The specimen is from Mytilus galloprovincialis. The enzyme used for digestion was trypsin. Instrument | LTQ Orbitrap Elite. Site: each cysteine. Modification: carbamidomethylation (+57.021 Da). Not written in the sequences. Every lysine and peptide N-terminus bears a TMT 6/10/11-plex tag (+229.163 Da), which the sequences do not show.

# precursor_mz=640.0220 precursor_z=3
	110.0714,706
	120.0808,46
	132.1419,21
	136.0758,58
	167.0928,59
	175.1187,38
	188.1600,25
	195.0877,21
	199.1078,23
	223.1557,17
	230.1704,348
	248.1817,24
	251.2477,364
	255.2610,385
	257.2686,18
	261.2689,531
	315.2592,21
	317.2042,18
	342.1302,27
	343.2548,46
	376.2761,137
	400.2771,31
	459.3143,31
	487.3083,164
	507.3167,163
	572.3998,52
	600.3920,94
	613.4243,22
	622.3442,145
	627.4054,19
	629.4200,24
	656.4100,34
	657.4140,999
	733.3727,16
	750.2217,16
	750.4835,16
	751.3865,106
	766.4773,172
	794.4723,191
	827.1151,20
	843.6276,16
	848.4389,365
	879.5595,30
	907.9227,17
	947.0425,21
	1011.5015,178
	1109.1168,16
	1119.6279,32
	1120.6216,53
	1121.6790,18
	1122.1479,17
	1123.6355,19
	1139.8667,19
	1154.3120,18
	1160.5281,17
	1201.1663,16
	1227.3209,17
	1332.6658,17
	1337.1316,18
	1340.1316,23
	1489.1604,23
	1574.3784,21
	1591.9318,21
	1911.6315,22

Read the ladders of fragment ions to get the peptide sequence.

The precursor ion (m/z 640.0220, charge 3+) has a neutral mass of 1917.044 Da.

y series | from C-terminus | start H2O + H+ (19.018):
y1 376.2761: +357.2583 = K(+229.16)
y2 507.3167: +131.0406 = M
y3 622.3442: +115.0275 = D
y4 751.3865: +129.0423 = E
y5 848.4389: +97.0524 = P
y6 1011.5015: +163.0626 = Y
Remaining mass between the last y ion and MH+: 906.55 = a gap (residues unknown)

With a proton (1.007) as the starting point, the b ladder from the N-terminus reads:
b1 343.2548: +342.2475 = L/I with the terminal +229.16
b2 400.2771: +57.0223 = G
b3 487.3083: +87.0312 = S
b4 600.3920: +113.0837 = L/I
b5 657.4140: +57.0220 = G
b6 794.4723: +137.0583 = H

Given the precursor mass, the b ion at 794.4723 and the y ion at 1011.5015 break bonds that are 113.08 apart: L/I

For the matched peptide, IGSIGHIYPEDMK, the calculated mass is 1917.044 Da. The steps do not tell L from I, so the letters chosen there are not shown by the ladders.

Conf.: 0.99
Marked peaks:
657.4140: b5
110.0714: H immonium
848.4389: y5
230.1704: cleaved tag
794.4723: b6
1011.5015: y6
766.4773: a6
487.3083: b3
507.3167: y2
622.3442: y3
376.2761: y1
751.3865: y4
600.3920: b4
167.0928: internal-GH-CO
136.0758: Y immonium
572.3998: a4
343.2548: b1
459.3143: a3
400.2771: b2
342.1302: internal-PED
629.4200: a5
195.0877: internal-GH
315.2592: a1
733.3727: y4-H2O